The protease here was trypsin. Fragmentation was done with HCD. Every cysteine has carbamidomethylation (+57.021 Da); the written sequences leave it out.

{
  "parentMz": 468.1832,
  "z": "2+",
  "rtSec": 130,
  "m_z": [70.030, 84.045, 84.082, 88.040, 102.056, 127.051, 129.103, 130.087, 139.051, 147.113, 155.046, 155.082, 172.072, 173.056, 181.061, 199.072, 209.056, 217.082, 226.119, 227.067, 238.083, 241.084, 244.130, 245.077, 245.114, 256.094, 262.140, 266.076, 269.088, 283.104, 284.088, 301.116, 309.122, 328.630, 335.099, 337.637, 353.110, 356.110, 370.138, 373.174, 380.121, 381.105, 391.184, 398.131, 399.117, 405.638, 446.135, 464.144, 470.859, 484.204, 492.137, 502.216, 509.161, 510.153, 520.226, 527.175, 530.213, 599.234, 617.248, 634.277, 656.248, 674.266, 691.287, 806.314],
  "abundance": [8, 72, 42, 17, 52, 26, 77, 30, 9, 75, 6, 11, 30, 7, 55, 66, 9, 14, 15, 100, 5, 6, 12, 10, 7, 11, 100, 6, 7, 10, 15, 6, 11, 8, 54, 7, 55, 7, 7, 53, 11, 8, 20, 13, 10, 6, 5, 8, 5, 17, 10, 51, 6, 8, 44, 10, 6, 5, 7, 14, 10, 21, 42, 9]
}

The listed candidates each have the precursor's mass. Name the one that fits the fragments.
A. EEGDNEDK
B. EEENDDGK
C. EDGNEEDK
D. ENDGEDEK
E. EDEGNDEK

Final answer: C, EDGNEEDK. b and y ions with a match: 4 for A, 2 for B, 8 for C, 4 for D and 5 for E.

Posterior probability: 99%
What each peak is:
- 227.067: b2-H2O
- 262.140: y2
- 129.103: y1-H2O
- 147.113: y1
- 84.045: immonium E-H2O
- 373.174: y3-H2O
- 102.056: a1
- 502.216: y4-H2O
- 520.226: y4
- 691.287: y6
- 84.082: immonium K-NH3
- 172.072: internal GN
- 130.087: y1-NH3
- 674.266: y6-NH3
- 391.184: y3
- 88.040: immonium D
- 284.088: b3-H2O
- 217.082: a2
- 634.277: y5
- 398.131: b4-H2O
- 244.130: y2-H2O
- 309.122: y5-NH3 2+
- 527.175: b5-H2O
- 245.077: b2
- 283.104: internal GNE-H2O
- 399.117: b4-NH3
- 806.314: y7
- 617.248: y5-NH3
- 245.114: y2-NH3
- 173.056: internal DG
- 337.637: y6-NH3 2+
- 301.116: internal GNE